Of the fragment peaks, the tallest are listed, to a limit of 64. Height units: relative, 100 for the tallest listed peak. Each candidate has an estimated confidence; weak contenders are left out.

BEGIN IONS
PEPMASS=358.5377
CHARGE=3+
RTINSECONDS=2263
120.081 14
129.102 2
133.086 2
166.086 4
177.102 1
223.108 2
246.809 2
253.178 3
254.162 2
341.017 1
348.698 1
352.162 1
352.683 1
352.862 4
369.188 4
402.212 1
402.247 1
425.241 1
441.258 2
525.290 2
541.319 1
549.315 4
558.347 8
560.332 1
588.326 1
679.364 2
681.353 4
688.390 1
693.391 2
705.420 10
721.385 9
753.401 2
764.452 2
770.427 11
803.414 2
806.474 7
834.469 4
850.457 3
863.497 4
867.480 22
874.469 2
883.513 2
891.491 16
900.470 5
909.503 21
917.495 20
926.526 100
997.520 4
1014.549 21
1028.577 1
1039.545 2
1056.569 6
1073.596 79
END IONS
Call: RPDRGRLGF (0.99)
PTMs: none | Monoisotopic mass: 1072.5890 Da | Explained intensity: 43% | Backbone bonds with an ion: 6 of 8 | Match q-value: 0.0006 | Neutral mass: 1072.591 Da
Labelled peaks: 120.081 -> Imm-F | 166.086 -> y1 | 223.108 -> y2 | 254.162 -> b2 | 352.162 -> b3-NH3 | 352.862 -> p-NH3+++ | 369.188 -> b3 | 402.212 -> y7-NH3++ | 525.290 -> b4 | 549.315 -> y5 | 688.390 -> y6-NH3 | 705.420 -> y6 | 721.385 -> b6-NH3 | 803.414 -> y7-NH3 | 834.469 -> b7-NH3 | 891.491 -> b8-NH3 | 900.470 -> y8-NH3 | 917.495 -> y8 | 1073.596 -> p

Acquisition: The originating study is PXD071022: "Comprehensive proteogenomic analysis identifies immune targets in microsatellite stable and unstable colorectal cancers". Organism of origin: Homo sapiens. Recorded for this sample: material: primary tumor tissue (colon); clinical group: colorectal adenocarcinoma; extract: HLA class I peptides (W6/32 immunoprecipitation). Was there a digestion step? No, the peptides were measured without protease treatment. Mass spectrometer used: Orbitrap Ascend.